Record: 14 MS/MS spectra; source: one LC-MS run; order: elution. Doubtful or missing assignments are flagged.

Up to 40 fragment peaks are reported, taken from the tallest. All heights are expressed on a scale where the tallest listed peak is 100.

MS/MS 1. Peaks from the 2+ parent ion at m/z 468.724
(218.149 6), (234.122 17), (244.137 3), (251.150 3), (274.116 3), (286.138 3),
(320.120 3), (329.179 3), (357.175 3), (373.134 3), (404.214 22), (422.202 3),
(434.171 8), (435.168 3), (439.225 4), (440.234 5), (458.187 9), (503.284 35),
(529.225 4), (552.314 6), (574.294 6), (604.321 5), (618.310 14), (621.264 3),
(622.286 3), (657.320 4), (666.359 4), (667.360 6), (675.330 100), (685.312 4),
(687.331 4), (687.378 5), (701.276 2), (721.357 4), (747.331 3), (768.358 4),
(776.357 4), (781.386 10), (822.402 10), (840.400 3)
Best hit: unknown

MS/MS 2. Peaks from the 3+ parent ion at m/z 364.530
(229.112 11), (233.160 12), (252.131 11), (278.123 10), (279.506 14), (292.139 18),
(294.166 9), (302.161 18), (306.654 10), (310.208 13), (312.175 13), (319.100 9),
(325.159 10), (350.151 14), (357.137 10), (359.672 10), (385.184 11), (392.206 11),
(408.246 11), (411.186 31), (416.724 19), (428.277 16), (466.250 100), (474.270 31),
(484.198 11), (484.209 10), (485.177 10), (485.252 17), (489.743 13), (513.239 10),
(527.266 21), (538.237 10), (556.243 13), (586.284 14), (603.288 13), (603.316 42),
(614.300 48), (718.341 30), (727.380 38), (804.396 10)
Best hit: LFLDHPH[Carbamidomethyl]R
Confidence: possible, 45%
Could also be: LFLDH[Carbamidomethyl]PHR (unlikely, 15%); anything else (possible, 40%)
Ion assignments (first sequence): {"233.160": "a2", "302.161": "y4^2", "359.672": "y5^2", "466.250": "y3", "489.743": "y7^2", "586.284": "y4-NH3", "603.316": "y4", "718.341": "y5"}

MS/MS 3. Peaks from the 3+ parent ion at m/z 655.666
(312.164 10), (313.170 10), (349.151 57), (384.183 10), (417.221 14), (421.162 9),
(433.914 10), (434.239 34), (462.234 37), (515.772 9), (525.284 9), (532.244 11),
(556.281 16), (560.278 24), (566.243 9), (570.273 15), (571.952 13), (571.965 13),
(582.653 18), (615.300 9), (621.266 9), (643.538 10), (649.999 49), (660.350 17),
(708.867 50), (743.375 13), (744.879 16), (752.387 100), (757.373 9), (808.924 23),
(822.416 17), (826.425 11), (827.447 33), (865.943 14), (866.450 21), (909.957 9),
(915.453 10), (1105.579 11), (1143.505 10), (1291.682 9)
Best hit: FSNISPENHISLTNVVGH
Confidence: probable, 90%
Ion assignments: {"312.164": "y3", "349.151": "b3", "434.239": "a4", "462.234": "b4", "525.284": "y5", "532.244": "b5-NH3", "570.273": "b10^2", "649.999": "parent-NH3^3", "660.350": "y12^2", "708.867": "y13^2", "743.375": "y14-H2O^2", "752.387": "y14^2", "808.924": "y15^2", "826.425": "y8", "865.943": "y16^2", "866.450": "y16^2 13C"}

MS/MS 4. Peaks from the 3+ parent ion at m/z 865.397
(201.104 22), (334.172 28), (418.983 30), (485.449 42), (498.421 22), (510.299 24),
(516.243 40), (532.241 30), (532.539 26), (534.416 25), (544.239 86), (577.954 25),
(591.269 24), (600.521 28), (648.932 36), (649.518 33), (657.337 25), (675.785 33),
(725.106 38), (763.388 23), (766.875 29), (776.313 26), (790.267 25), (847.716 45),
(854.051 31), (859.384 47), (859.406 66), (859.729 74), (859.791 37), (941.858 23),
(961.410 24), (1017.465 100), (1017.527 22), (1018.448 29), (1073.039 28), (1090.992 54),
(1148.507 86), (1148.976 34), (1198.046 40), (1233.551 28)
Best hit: QAVDFLSNEGH[Carbamidomethyl]IYSTVDDDHFK
Confidence: unlikely, 30%
Could also be: anything else (likely, 70%)
Ion assignments: {"532.241": "y9^2", "544.239": "b5-NH3", "657.337": "b6-NH3", "776.313": "y6", "859.384": "parent-H2O^3", "859.729": "parent-NH3^3", "1017.465": "y17^2", "1090.992": "y18^2", "1148.507": "y19^2", "1198.046": "y20^2", "1233.551": "y21^2"}

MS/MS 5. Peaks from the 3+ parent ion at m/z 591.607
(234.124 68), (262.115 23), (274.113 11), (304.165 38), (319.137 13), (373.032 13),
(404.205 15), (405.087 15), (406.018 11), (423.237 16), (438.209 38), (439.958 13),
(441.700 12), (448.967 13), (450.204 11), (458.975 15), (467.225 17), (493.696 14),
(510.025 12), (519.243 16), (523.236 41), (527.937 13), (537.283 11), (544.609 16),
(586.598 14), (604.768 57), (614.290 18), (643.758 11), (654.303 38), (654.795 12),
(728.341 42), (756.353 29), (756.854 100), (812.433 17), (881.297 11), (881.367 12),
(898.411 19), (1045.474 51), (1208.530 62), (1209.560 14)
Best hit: [Carbamidomethyl]-GFGFVYFQNHDAADK
Confidence: possible, 60%
Could also be: anything else (possible, 40%)
Ion assignments: {"234.124": "a2", "262.115": "b2", "304.165": "GFV internal", "319.137": "b3", "467.225": "GFVY internal", "519.243": "y5", "523.236": "y9^2", "604.768": "y10^2", "654.303": "y11^2", "728.341": "b6", "756.353": "b13^2", "881.367": "y8-NH3", "898.411": "y8", "1045.474": "y9", "1208.530": "y10"}

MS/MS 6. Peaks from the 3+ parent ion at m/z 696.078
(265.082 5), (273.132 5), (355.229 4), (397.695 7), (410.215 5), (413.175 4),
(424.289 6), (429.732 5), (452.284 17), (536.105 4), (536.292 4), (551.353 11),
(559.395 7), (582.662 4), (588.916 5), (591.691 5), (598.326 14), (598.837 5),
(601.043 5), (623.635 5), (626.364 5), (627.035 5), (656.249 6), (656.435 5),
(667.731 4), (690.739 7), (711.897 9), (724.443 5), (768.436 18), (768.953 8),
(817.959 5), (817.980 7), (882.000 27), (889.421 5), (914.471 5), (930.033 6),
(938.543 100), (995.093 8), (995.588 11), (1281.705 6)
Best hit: PILQVINIRPITTGNSPPR
Confidence: probable, 90%
Ion assignments: {"424.289": "a4", "452.284": "b4", "551.353": "b5", "598.326": "y11^2", "711.897": "y13^2", "768.436": "y14^2", "817.980": "y15^2", "882.000": "y16^2", "930.033": "y17-NH3^2", "938.543": "y17^2", "995.093": "y18^2", "995.588": "y18^2 13C"}

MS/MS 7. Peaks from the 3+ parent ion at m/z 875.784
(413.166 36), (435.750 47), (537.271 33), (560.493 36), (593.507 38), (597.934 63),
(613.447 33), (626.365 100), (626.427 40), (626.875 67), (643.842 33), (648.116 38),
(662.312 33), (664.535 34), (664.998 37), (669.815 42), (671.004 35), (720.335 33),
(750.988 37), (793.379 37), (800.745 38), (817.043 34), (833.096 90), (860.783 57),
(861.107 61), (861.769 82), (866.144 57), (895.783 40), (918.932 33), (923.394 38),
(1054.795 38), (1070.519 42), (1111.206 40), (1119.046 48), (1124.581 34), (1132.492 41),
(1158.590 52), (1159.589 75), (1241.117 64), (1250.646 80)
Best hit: APDELH[Carbamidomethyl]YTYLDTFGRPVIVAYK
Confidence: unlikely, 30%
Could also be: [Carbamidomethyl]-APDELHYTYLDTFGRPVIVAYK (unlikely, 5%); anything else (likely, 65%)
Ion assignments (first sequence): {"413.166": "b4", "720.335": "b6", "918.932": "b15^2", "1158.590": "b20^2"}

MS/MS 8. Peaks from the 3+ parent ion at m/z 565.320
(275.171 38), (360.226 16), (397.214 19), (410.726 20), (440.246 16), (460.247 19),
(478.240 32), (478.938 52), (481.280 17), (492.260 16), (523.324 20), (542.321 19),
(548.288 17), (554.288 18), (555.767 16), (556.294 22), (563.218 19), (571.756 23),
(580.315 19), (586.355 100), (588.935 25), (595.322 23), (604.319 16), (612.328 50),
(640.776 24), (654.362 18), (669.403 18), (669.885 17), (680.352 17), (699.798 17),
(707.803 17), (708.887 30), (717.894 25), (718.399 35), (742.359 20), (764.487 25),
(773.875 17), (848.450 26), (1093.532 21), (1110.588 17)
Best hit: LFPLIQAMH[Carbamidomethyl]PTLAGK
Confidence: unlikely, 20%
Could also be: LFPLIQAM[Carbamidomethyl]HPTLAGK (unlikely, 20%); anything else (possible, 60%)
Ion assignments (first sequence): {"275.171": "y3", "523.324": "PLIQA internal", "586.355": "y6", "612.328": "y11^2", "654.362": "PLIQAM internal", "708.887": "y13-NH3^2", "1093.532": "y10-NH3", "1110.588": "y10"}

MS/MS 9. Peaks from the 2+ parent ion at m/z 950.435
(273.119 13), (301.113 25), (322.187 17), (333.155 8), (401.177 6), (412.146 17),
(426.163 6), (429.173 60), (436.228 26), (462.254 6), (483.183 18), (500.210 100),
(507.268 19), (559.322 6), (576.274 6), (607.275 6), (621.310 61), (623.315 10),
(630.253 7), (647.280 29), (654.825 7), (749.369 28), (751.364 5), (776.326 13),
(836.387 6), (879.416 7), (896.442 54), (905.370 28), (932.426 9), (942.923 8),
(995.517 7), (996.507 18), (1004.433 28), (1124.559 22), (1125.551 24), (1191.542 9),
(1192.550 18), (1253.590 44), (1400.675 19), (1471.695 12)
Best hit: [Carbamidomethyl]-NEQAFEEVFQNANFR
Confidence: likely, 70%
Could also be: anything else (unlikely, 30%)
Ion assignments: {"273.119": "a2", "301.113": "b2", "322.187": "y2", "333.155": "ANF internal", "401.177": "a3", "412.146": "b3-NH3", "429.173": "b3", "436.228": "y3", "483.183": "b4-NH3", "500.210": "b4", "507.268": "y4", "621.310": "y5", "630.253": "b5-NH3", "647.280": "b5", "749.369": "y6", "776.326": "b6", "879.416": "y7-NH3", "896.442": "y7", "905.370": "b7", "995.517": "y8", "1004.433": "b8", "1124.559": "y9", "1253.590": "y10", "1400.675": "y11", "1471.695": "y12"}

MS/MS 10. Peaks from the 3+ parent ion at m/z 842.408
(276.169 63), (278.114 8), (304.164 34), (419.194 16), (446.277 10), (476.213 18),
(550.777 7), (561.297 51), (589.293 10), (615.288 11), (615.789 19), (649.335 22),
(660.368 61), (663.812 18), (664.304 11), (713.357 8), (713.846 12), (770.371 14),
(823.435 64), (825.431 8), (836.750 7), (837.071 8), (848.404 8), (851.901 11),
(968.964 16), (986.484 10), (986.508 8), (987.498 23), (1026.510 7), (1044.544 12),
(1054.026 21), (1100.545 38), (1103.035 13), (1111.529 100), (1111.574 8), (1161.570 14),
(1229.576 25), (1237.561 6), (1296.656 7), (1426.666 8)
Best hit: [Carbamidomethyl]-FVDGLMIHSGDPVNYYVDTAVR
Confidence: possible, 60%
Could also be: anything else (possible, 40%)
Ion assignments: {"276.169": "a2", "278.114": "NY internal", "304.164": "b2", "419.194": "b3", "446.277": "y4", "476.213": "b4", "550.777": "y9^2", "561.297": "y5", "589.293": "b5", "615.288": "b11^2", "660.368": "y6", "663.812": "b12^2", "713.357": "b13^2", "770.371": "b14^2", "823.435": "y7", "836.750": "parent-NH3^3", "851.901": "b15^2", "968.964": "y17^2", "986.484": "y8", "1054.026": "y19^2", "1100.545": "y9", "1103.035": "y20-NH3^2", "1111.529": "y20^2", "1229.576": "b11", "1296.656": "y11"}

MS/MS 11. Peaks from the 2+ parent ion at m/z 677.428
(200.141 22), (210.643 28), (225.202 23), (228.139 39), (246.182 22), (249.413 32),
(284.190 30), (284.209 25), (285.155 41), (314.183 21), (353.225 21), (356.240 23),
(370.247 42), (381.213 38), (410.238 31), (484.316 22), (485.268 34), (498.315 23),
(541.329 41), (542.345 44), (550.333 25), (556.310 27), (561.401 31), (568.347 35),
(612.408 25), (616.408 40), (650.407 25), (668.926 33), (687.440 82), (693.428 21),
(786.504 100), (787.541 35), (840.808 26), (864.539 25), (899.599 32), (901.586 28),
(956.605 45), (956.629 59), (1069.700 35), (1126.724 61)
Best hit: [Carbamidomethyl]-GLGLGIVAGSLLVK
Confidence: likely, 65%
Could also be: anything else (unlikely, 35%)
Ion assignments: {"200.141": "a2", "246.182": "y2", "285.155": "b3", "542.345": "y5-NH3", "550.333": "b6-H2O", "568.347": "b6", "616.408": "y6", "668.926": "parent-NH3^2", "687.440": "y7", "786.504": "y8", "899.599": "y9", "956.605": "y10", "1069.700": "y11", "1126.724": "y12"}

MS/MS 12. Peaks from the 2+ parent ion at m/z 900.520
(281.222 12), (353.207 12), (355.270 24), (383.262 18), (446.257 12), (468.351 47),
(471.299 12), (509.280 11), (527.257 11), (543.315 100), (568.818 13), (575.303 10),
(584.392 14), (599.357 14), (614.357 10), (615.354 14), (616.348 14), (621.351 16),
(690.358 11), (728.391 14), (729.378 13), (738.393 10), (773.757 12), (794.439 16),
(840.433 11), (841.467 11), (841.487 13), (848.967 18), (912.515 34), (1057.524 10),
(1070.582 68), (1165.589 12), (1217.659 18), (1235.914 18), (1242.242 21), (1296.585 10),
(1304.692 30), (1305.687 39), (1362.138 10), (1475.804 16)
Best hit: LVLGLSFSAALNAPIE[Carbamidomethyl]K
Confidence: likely, 70%
Could also be: anything else (unlikely, 30%)
Ion assignments: {"355.270": "a4", "383.262": "b4", "446.257": "y3", "543.315": "y4", "614.357": "y5", "728.391": "y6", "729.378": "y14-NH3^2", "794.439": "y15^2", "841.487": "y7", "912.515": "y8", "1070.582": "y10", "1217.659": "y11", "1304.692": "y12", "1305.687": "y12 13C"}

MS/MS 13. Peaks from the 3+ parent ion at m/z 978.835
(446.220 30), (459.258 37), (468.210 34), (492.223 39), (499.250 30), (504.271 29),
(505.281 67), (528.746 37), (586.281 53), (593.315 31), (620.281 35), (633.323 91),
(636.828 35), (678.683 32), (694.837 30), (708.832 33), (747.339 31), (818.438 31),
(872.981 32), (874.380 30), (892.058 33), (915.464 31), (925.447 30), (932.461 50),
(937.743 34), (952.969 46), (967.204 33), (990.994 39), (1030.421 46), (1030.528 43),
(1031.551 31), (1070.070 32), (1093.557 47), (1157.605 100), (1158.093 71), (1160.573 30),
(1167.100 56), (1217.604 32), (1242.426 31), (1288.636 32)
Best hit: [Carbamidomethyl]-SVTTSASGSENLTLIQQEVDALEELSR
Confidence: possible, 40%
Could also be: anything else (possible, 60%)
Ion assignments: {"446.220": "b4", "499.250": "IQQE internal", "504.271": "y4", "586.281": "b6-H2O", "633.323": "y5", "932.461": "y8", "1031.551": "y9", "1160.573": "y10", "1288.636": "y11"}

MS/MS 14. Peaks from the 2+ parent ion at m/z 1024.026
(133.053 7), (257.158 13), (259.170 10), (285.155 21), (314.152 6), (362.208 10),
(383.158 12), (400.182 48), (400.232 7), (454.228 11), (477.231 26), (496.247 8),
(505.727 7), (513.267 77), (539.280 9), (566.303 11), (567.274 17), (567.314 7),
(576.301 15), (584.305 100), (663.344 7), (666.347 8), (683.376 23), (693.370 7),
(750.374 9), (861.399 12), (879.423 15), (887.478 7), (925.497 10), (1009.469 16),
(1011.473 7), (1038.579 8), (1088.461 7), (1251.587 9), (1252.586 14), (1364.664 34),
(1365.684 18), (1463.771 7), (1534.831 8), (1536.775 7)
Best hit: [Carbamidomethyl]-NLDLAVLELMQSSVDNTK
Confidence: possible, 60%
Could also be: anything else (possible, 40%)
Ion assignments: {"257.158": "a2", "285.155": "b2", "362.208": "y3", "383.158": "b3-NH3", "400.182": "b3", "477.231": "y4", "496.247": "b4-NH3", "513.267": "b4", "566.303": "b5-H2O", "567.274": "b5-NH3", "576.301": "y5", "584.305": "b5", "663.344": "y6", "666.347": "b6-NH3", "683.376": "b6", "750.374": "y7", "861.399": "y8-NH3", "925.497": "b8", "1009.469": "y9", "1038.579": "b9", "1251.587": "y11", "1252.586": "y11 13C", "1364.664": "y12"}

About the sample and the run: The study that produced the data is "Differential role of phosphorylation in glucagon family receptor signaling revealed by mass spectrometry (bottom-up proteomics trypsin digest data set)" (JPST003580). Sample source (organism): Homo sapiens. Conditions of this sample: strain: FreeStyle 293-F; material: cells; treatment: biotinylated GCGR agonist; dose: 1 µM; time: 10 min. Digest: trypsin.